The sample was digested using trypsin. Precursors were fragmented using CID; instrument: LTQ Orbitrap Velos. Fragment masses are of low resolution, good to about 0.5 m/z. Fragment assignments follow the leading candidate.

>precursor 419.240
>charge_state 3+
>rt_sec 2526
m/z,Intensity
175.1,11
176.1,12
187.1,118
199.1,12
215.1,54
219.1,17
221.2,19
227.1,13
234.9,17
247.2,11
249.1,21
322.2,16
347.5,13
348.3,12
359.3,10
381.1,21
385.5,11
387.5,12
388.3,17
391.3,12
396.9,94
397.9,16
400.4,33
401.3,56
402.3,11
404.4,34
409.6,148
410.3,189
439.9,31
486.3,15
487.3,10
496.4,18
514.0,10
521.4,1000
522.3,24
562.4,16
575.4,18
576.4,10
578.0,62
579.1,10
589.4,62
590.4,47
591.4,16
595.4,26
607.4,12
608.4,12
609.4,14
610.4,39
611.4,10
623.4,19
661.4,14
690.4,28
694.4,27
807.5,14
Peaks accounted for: 595.4 y5, 694.4 y6, 404.4 y7++, 439.9 y8++, 521.4 y9++, 578.0 y10++, 215.1 b2, 187.1 a2
Match: TLYAIVVDPHK [about even, 50%] or TIYAIVVDPHK [about even, 50%]
The I/L forms fit the peaks equally well.